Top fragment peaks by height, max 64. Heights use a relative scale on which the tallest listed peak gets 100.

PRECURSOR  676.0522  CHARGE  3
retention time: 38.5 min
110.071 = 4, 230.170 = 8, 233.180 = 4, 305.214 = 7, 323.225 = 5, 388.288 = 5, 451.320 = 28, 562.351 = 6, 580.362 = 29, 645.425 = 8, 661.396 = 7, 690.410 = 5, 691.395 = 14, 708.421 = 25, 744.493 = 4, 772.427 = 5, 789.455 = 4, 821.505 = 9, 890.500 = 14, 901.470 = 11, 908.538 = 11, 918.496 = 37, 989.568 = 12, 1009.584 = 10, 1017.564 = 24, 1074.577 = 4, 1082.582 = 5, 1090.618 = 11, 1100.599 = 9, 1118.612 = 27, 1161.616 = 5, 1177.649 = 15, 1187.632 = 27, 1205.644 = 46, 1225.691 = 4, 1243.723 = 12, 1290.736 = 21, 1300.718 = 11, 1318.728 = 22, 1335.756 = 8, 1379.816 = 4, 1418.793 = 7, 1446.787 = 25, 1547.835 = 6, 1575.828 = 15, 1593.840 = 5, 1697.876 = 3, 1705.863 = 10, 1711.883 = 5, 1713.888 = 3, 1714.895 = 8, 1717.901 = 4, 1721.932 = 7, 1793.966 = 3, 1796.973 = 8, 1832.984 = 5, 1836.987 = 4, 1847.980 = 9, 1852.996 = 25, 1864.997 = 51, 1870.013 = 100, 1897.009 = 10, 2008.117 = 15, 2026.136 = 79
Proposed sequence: [+304.2071]-RAEQEVTSLQEK[+304.2071]
Match confidence: 0.99
Close rivals: -
Modifications: a TMTpro tag on the N-terminus and a TMTpro tag on K12
Molecular formula: C74[13C]14H150N20[15N]4O29
Theoretical neutral mass: 2025.1352 Da
Precursor error: -0.2 ppm
Explained intensity: 62%
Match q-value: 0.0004
From protein: Ecotropic viral integration site 5 (Evi5, A0A8I5ZM01)
Species: Rattus norvegicus
Measured neutral mass: 2025.135 Da
Peaks accounted for: 305.214 = tag ion | 451.320 = y1 | 562.351 = y2-H2O | 580.362 = y2 | 661.396 = b3 | 690.410 = y3-H2O | 691.395 = y3-NH3 | 708.421 = y3 | 772.427 = b4-NH3 | 789.455 = b4 | 821.505 = y4 | 890.500 = a5 | 901.470 = b5-NH3 | 908.538 = y5 | 918.496 = b5 | 989.568 = a6 | 1009.584 = y6 | 1017.564 = b6 | 1090.618 = a7 | 1100.599 = b7-H2O | 1118.612 = b7 | 1177.649 = a8 | 1187.632 = b8-H2O | 1205.644 = b8 | 1290.736 = a9 | 1300.718 = b9-H2O | 1318.728 = b9 | 1418.793 = a10 | 1446.787 = b10 | 1547.835 = y11-H2O | 1575.828 = b11 | 2026.136 = parent

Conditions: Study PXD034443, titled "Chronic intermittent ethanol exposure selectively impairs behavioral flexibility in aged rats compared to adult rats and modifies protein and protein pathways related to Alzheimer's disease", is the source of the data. The sample is from Rattus norvegicus. Proteolysis was carried out with trypsin. The measurements were made on Q Exactive HF.